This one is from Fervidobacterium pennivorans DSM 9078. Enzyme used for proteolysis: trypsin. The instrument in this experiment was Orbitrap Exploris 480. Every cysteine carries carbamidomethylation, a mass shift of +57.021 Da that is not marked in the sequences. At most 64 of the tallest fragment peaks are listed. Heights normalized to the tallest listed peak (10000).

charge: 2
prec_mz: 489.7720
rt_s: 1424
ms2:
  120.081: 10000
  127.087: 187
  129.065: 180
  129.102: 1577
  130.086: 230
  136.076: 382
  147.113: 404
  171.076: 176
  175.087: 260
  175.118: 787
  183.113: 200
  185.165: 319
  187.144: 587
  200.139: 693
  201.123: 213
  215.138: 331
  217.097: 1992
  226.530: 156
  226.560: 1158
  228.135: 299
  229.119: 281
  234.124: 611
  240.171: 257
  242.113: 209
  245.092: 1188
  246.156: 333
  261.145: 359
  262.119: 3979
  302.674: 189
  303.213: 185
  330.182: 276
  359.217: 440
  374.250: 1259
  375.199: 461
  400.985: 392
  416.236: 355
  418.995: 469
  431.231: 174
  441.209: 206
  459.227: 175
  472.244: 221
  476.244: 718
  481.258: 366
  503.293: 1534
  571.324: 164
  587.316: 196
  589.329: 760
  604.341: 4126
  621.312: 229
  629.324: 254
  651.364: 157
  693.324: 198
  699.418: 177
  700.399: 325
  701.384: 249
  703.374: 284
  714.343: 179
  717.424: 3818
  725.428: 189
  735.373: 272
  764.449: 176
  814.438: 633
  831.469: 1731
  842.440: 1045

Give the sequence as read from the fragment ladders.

Precursor: m/z 489.7720; charge: 2+; neutral mass: 977.529 Da.

Beginning at water plus a proton (19.018), read the y ions from the C-terminus:
y1 147.113: +128.095 = K
y2 303.213: +156.100 = R
y3 374.250: +71.037 = A
y4 503.293: +129.043 = E
y5 604.341: +101.048 = T
y6 717.424: +113.083 = L/I
y7 831.469: +114.045 = N
How far from the last y ion to MH+? 147.07 = F

Here is the b series, read from the N-terminus and starting from a proton (1.007):
b2 262.119: +261.112 = a gap that could be F + N
b3 375.199: +113.080 = L/I
b4 476.244: +101.045 = T

matched_peptide = FNLTEARK; calculated_mass = 977.529 Da. Note that the steps do not separate L from I.

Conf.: 99%
Ions assigned:
ion	m/z
imm. F	120.081
y1-H2O	129.102
y1-NH3	130.086
y1	147.113
int(LT-CO)	187.144
int(NL-CO)	200.139
int(LT)	215.138
int(NL)	228.135
a2	234.124
b2-NH3	245.092
b2	262.119
y5(2+)	302.674
y2	303.213
y6(2+)	359.217
y3	374.250
b3	375.199
y7(2+)	416.236
b4-NH3	459.227
b4	476.244
prec-NH3(2+)	481.258
y4	503.293
y5-NH3	587.316
y5	604.341
y6-H2O	699.418
y6-NH3	700.399
y6	717.424
y7-NH3	814.438
y7	831.469